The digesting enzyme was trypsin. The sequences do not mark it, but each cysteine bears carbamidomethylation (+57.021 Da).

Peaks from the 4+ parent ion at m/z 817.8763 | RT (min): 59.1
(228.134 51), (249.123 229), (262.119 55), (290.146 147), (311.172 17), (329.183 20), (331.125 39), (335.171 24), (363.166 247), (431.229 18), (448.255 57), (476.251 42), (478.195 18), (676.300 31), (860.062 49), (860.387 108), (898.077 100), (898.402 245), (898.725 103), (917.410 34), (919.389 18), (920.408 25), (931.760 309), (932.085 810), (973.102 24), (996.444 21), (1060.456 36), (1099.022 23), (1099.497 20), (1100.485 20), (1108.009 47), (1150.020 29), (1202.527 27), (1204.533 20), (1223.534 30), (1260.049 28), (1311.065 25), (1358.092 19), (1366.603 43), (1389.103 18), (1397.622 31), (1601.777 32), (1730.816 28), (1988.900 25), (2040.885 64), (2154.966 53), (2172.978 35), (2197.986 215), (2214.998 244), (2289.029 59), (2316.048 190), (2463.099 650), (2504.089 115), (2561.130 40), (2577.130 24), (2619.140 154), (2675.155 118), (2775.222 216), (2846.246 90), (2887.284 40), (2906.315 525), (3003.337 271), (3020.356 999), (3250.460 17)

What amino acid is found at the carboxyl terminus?
R, arginine.

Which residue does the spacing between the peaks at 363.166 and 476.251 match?
Gap of 113.085 observed, consistent with residue mass 113.084 for leucine or isoleucine (L/I).

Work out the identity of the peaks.
228.134 → int NI
249.123 → b2
262.119 → int FN
290.146 → y2
311.172 → int NIT-H2O
329.183 → int NIT
331.125 → int TND
335.171 → a3
363.166 → b3
448.255 → a4
476.251 → b4
478.195 → int TNDF
676.300 → y5
919.389 → y7
1099.497 → y17-NH3 2+
1108.009 → y17 2+
1150.020 → y18-NH3 2+
1204.533 → y9
1601.777 → y12
1730.816 → y13
1988.900 → y15
2197.986 → y17-NH3
2214.998 → y17
2316.048 → y18
2463.099 → y19
2561.130 → y20-NH3
2675.155 → y21-NH3
2775.222 → y22-H2O
2906.315 → y23
3003.337 → y24-NH3
3020.356 → y24

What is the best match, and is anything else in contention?
1. TFNITNDFTPEEEEQIRRENEWAEDR, almost certain